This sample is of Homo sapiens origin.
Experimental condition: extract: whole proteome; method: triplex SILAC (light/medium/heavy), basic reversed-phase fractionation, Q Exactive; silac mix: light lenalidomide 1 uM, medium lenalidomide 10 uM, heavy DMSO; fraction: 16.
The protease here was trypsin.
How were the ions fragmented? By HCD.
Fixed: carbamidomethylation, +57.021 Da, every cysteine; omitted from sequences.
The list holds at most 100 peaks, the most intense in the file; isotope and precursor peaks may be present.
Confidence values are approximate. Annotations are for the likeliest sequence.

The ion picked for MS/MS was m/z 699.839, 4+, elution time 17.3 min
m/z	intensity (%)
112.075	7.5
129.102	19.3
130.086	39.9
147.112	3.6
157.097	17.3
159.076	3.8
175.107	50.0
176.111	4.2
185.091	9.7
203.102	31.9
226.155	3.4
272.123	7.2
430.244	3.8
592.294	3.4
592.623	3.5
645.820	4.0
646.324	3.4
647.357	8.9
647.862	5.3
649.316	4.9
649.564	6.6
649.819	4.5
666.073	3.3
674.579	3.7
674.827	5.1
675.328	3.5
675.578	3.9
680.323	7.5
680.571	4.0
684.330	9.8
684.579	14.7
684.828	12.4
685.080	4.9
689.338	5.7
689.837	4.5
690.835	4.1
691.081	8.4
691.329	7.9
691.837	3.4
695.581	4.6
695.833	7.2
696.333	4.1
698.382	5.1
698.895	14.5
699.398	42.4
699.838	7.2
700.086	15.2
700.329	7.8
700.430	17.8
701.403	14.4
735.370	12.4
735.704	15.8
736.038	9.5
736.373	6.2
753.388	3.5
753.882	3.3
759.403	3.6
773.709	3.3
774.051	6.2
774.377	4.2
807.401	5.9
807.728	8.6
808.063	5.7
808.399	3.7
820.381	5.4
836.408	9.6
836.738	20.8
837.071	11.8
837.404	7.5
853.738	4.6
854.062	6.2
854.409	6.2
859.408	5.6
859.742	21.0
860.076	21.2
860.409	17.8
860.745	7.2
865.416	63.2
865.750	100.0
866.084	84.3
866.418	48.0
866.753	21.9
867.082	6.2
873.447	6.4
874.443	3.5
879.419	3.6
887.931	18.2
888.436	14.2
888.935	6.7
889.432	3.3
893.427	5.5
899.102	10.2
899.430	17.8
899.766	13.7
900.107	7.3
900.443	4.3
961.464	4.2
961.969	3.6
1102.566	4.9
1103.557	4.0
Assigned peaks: 865.750 -> y24+++ isotope, 866.084 -> y24+++ 2nd isotope, 865.416 -> y24+++, 175.107 -> a2, 866.418 -> y24+++ 3rd isotope, 130.086 -> y1-NH3, 203.102 -> b2, 836.738 -> y23+++ isotope, 129.102 -> y1-H2O, 887.931 -> y16++, 899.430 -> y25+++ isotope, 735.704 -> y20+++ isotope, 700.086 -> parent++++ isotope, 888.436 -> y16++ isotope, 899.766 -> y25+++ 2nd isotope, 735.370 -> y20+++, 837.071 -> y23+++ 2nd isotope, 899.102 -> y25+++, 185.091 -> b2-H2O, 836.408 -> y23+++, 736.038 -> y20+++ 2nd isotope, 807.728 -> y22+++ isotope, 837.404 -> y23+++ 3rd isotope, 680.323 -> y12-H2O++, 900.107 -> y25+++ 3rd isotope, 699.838 -> parent++++, 272.123 -> b3-H2O, 695.833 -> parent-NH3++++ isotope, 888.935 -> y16++ 2nd isotope, 649.564 -> y24++++ isotope, 873.447 -> y7, 774.051 -> y21+++ isotope, 736.373 -> y20+++ 3rd isotope, 807.401 -> y22+++, 808.063 -> y22+++ 2nd isotope, 689.338 -> y12++, 674.827 -> y25++++ isotope, 649.316 -> y24++++, 1102.566 -> y9, 695.581 -> parent-NH3++++, 649.819 -> y24++++ 2nd isotope, 689.837 -> y12++ isotope, 961.464 -> y17++, 176.111 -> a2 isotope, 645.820 -> y11++, 430.244 -> int. GPKF, 808.399 -> y22+++ 3rd isotope, 674.579 -> y25++++, 961.969 -> y17++ isotope, 759.403 -> y6, 879.419 -> y16-NH3++, 147.112 -> y1, 592.623 -> y16+++ isotope, 874.443 -> y7 isotope, 753.388 -> y13++, 226.155 -> int. PK, 592.294 -> y16+++, 646.324 -> y11++ isotope, 773.709 -> y21+++, 889.432 -> y16++ 3rd isotope
Proposed peptide: TTSSTDGPKFPGDKSSTTQNNNQQKK
Confidence: very strong, 99%
Alternative assignments: none
Mods: none
Chemical formula: C114H186N36O46
Theoretical neutral mass: 2795.3322 Da
Matched intensity: 68%
Bonds covered: 15 of 25
Protein match: CCR4-NOT transcription complex subunit 2 (CNOT2, Q9NZN8)
Species: Homo sapiens
Measured neutral mass: 2795.327 Da
Order taken from the database: G7-K9, P11-D13, S16-T17, T18-Q19, N21-K25